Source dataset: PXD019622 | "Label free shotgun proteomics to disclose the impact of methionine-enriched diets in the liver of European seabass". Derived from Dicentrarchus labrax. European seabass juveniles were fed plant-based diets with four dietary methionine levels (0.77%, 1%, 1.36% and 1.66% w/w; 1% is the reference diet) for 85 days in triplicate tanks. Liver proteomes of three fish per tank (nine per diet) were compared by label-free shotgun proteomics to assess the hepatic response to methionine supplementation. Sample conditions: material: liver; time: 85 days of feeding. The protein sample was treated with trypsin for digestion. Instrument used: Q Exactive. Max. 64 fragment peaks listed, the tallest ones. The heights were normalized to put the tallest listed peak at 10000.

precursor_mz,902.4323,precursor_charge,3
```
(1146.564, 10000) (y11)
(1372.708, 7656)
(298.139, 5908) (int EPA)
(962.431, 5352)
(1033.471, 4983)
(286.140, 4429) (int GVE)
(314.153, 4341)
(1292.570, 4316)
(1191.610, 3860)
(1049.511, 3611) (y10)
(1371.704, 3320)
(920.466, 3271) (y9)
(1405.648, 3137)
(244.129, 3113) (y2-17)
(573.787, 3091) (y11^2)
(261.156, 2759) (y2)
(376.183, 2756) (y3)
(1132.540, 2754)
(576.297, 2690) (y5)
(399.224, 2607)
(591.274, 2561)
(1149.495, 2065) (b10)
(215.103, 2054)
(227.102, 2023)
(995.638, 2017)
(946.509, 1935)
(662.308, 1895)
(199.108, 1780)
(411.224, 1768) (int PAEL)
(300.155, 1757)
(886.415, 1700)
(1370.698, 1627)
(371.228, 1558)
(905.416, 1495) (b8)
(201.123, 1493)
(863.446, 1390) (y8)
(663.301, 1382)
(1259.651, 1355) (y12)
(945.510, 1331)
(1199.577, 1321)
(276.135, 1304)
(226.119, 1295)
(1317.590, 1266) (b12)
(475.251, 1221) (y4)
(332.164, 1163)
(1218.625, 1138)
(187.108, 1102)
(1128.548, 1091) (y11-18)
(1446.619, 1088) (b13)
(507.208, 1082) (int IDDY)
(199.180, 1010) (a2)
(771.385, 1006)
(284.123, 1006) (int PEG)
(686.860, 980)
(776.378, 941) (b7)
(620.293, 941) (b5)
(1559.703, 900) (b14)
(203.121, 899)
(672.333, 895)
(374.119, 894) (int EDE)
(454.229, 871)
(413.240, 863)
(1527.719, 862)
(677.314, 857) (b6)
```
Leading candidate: LIDDYGVEDEPAELPEGSSLTVDNK
Confidence in the match: highly likely
Modified residues: none | Mass error: +5.4 ppm | Intensity explained: 43% | Bonds covered: 15 of 24 | Taxon: Dicentrarchus labrax | Residues whose order the peaks leave open: L1-Y5, D9-E10, P11-A12, S18-L20, N24-K25